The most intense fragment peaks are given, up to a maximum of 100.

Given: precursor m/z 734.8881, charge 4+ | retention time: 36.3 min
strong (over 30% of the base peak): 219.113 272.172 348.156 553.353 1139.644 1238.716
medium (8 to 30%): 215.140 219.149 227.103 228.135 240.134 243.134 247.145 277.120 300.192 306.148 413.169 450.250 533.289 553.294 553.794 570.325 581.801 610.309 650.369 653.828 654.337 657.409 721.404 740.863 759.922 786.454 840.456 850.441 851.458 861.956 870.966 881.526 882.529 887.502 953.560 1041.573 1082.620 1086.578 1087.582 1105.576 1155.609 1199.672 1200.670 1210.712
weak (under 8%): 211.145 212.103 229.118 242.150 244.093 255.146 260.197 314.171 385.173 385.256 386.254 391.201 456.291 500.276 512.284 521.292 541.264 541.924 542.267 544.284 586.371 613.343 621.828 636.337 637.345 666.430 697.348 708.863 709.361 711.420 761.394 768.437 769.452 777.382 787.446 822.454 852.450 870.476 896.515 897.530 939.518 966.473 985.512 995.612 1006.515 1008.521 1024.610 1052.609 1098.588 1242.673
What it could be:
1. SVIEALRLAEGVFASSSGGPGTEATVKM[+15.9949]R, probability 99%
Mods: oxidation on M28 | Chemical formula: C125H210N36O43S | Calculated mass: 2935.5073 Da | Error: +5.4 ppm | Matched intensity: 38% | Bonds covered: 18 of 28 | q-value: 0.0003 | Residues whose order the peaks leave open: S1-I3, E4-A5, L6-R7, A9-E10, F13-A14, G21-T22, T25-V26, K27-R29
Marked peaks: b11 = 1139.644 | b12 = 1238.716 | y7-CH4SO = 786.454 | y12++ = 610.309 | y3 = 450.250 | y6 = 721.404 | a12 = 1210.712 | y7 = 850.441 | y15++ = 740.863 | b8 = 882.529 | b10 = 1082.620 | y10 = 1105.576 | y10-CH4SO = 1041.573 | y5 = 650.369 | y10++ M+1 = 553.794 | b11++ = 570.325 | y12-CH4SO = 1155.609 | y6-CH4SO = 657.409 | y13++ = 653.828 | b3 = 300.192 | y10++ = 553.294 | y11++ = 581.801 | y8-CH4SO = 887.502 | internal FAS = 306.148 | b7 = 769.452 | y3-CH4SO = 386.254 | y10-CH4SO++ = 521.292 | y11-CH4SO = 1098.588 | y10-H2O++ = 544.284 | b5 = 500.276 | y5-CH4SO = 586.371 | y15-CH4SO++ M+1 = 709.361 | y9 = 1008.521 | internal GGP = 212.103 | y14++ = 697.348 | internal PGTE = 385.173 | y15-CH4SO++ = 708.863 | y13-CH4SO++ = 621.828 | internal IEA = 314.171

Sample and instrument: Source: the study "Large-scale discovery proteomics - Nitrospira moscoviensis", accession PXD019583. The sample was prepared from Nitrospira moscoviensis. Recorded for this sample: strain: M-1; genome: NZ_CP011801.1; material: cells; medium: NOB mineral salts medium with nitrite; setting: membrane bioreactor, steady state; extract: membrane protein fraction (DDM solubilised). Protease for the digest: trypsin. Instrument = Q Exactive.